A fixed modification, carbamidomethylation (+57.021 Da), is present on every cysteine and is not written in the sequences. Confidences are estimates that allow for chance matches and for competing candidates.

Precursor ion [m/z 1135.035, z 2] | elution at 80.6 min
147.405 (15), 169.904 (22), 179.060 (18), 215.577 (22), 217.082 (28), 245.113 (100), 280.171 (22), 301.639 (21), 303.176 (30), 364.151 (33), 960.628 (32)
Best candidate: SEFLKPSDDSPFVNSIFNPE (confidence 0.60)
Neutral mass: 2268.055 Da
Peaks accounted for: 217.082 b2, 245.113 y2, 364.151 b3

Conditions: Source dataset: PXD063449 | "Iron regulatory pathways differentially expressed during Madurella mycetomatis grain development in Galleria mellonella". Biological source: Madurella mycetomatis. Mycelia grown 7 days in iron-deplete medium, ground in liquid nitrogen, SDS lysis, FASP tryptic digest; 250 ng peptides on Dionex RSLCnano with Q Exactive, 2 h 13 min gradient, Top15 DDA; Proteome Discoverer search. Experimental condition: strain: MM55; material: mycelia; treatment: iron limitation; time: 7 days; medium: iron-deplete yeast nitrogen base with glucose and glutamine, pH 6.5; extract: SDS lysate, FASP tryptic digest. Protease for the digest: trypsin. Run on Q Exactive, fragmented with HCD.